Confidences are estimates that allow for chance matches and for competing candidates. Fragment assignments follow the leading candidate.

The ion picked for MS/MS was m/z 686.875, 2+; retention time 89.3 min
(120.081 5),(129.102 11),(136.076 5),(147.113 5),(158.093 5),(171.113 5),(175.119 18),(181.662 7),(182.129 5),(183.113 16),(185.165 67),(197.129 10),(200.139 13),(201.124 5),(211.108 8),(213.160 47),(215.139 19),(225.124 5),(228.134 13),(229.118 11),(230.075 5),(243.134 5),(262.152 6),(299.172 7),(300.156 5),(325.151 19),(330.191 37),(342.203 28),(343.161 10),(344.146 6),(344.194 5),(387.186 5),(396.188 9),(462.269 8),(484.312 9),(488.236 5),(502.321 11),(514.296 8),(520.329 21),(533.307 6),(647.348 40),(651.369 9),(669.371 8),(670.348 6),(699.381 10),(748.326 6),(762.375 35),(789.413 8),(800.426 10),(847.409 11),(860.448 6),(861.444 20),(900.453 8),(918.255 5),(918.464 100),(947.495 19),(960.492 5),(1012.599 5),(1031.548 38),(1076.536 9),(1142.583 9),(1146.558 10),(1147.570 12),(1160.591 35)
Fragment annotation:
  175.119 y1
  262.152 y2
  462.269 y4
  533.307 y5
  647.348 y6
  762.375 y7
  861.444 y8
  918.464 y9
  1031.548 y10
  1160.591 y11
  213.160 b2
  342.203 b3
  158.093 y1-NH3
  344.194 y3-NH3
  900.453 y9-H2O
  1142.583 y11-H2O
  185.165 a2
  171.113 internal-IG
  183.113 internal-TV-H2O
  201.124 internal-TV
  211.108 internal-VE-H2O
  215.139 internal-EI-CO
  225.124 internal-EI-H2O
  229.118 internal-VE
  230.075 internal-DN
  243.134 internal-EI
  300.156 internal-EIG
Putative peptide: LVEIGVDNATVSR
Probability correct: 99%
Could also be: n/a
Calculated mass: 1371.7358 Da | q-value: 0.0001 | Protein: Bifunctional oligoribonuclease and PAP phosphatase NrnA (nrnA, P71615) | Order not fixed by the main ion series: L1-V2, T10-V11

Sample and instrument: The sample was obtained from Mycobacterium tuberculosis H37Rv. Protease: trypsin. Acquisition was done on Orbitrap Eclipse.